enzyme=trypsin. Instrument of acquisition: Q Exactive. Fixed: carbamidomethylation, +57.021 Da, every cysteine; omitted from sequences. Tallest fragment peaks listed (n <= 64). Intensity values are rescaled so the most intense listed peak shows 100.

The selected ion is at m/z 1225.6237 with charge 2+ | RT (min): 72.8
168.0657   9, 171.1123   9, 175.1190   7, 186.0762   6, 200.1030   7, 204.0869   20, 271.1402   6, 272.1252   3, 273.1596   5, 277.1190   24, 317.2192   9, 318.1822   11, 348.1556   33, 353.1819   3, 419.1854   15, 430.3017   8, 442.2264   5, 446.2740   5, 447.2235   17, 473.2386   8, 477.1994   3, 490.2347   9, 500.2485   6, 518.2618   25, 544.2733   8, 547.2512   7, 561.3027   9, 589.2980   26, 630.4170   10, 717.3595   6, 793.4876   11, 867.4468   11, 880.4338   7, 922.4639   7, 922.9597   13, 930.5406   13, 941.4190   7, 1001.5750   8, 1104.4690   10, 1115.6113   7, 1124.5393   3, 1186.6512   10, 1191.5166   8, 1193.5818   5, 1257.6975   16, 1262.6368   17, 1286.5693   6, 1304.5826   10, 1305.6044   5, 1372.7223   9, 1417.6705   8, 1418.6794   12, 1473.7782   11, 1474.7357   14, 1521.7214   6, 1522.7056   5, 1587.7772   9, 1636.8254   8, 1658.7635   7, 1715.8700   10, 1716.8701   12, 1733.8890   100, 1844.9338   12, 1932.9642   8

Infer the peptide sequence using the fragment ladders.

Precursor (2+) at m/z 1225.6237: neutral mass 2449.233 Da.

y series | from C-terminus | start H2O + H+ (19.018):
y? 317.2192: +298.2014 = a gap of unknown composition
y? 430.3017: +113.0825 = L/I
y? 630.4170: +200.1153 = a gap consistent with L/I + S, or T + V
y? 793.4876: +163.0706 = Y
y? 930.5406: +137.0530 = H
y? 1001.5750: +71.0344 = A
y? 1115.6113: +114.0363 = N
y? 1186.6512: +71.0399 = A
y? 1257.6975: +71.0463 = A
y? 1372.7223: +115.0248 = D
y? 1473.7782: +101.0559 = T
y? 1636.8254: +163.0472 = Y
y? 1733.8890: +97.0636 = P
From the final y ion to the whole peptide (MH+): 716.35 = a gap of unknown composition

b ions: N-terminus first, starting mass one proton (1.007):
b2 171.1123: +170.1050 = a gap consistent with A + V, or G + L/I
b3 318.1822: +147.0699 = F
b4 447.2235: +129.0413 = E
b5 518.2618: +71.0383 = A
b6 589.2980: +71.0362 = A
b7 717.3595: +128.0615 = Q

Putting the steps together: [gap 170.1050]FEAAQPYTDAANAHY[gap 200.1153]L[gap 298.2014]. This is not a full sequence. Read L as L or I.

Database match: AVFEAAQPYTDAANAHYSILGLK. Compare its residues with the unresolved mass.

AV accounts for the 170.1050 gap (calc. 170.106).
SI accounts for the 200.1153 gap (calc. 200.116).
GLK accounts for the 298.2014 gap (calc. 298.200).
Calculated mass 2449.228 Da; observed 2449.233 Da.

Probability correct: 99%
Ion assignments: 171.11 (b2); 200.10 (internal-AQ); 271.14 (internal-AAQ); 272.13 (internal-EAA); 277.12 (internal-FE); 317.22 (y3); 318.18 (b3); 348.16 (internal-FEA); 430.30 (y4); 447.22 (b4); 477.20 (internal-PYTD); 500.25 (b5-18); 518.26 (b5); 561.30 (a6); 589.30 (b6); 630.42 (y6); 717.36 (b7); 793.49 (y7); 867.45 (y16^2); 922.46 (y17-18^2); 922.96 (y17-17^2); 930.54 (y8); 1001.58 (y9); 1115.61 (y10); 1186.65 (y11); 1257.70 (y12); 1372.72 (y13); 1473.78 (y14); 1636.83 (y15); 1715.87 (y16-18); 1716.87 (y16-17); 1733.89 (y16); 1844.93 (y17-17); 1932.96 (y18)